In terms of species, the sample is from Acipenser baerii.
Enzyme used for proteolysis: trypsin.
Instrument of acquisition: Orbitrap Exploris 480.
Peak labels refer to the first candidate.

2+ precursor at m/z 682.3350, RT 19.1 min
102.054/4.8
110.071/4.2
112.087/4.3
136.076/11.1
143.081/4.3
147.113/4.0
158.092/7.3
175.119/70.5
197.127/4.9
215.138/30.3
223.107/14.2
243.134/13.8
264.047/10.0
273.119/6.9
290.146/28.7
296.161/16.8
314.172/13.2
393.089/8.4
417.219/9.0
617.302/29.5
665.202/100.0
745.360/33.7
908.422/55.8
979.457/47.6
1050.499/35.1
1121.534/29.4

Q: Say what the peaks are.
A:
175.119	y1
417.219	y3
617.302	y5
745.360	y6
908.422	y7
979.457	y8
1050.499	y9
1121.534	y10
243.134	b2
314.172	b3
158.092	y1-NH3
296.161	b3-H2O
102.054	a1
215.138	a2
143.081	internal AA
112.087	imm(R-NH3)
136.076	imm(Y)

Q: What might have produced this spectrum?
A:
- ELAAAYQAENQR (confidence 99%)

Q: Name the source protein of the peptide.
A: Annexin (ANXA3, A0AAD8GL22, Acipenser oxyrinchus), residues 142 to 153.

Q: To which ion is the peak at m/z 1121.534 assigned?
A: The ion observed at m/z 1121.534 is y10. It represents the last 10 residues (AAAYQAENQR), charge 1+.

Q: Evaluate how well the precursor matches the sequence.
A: Error in ppm: +1.9 (calculated m/z 682.3337).

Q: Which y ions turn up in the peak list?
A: y1, y3, y5, y6, y7, y8, y9 and y10.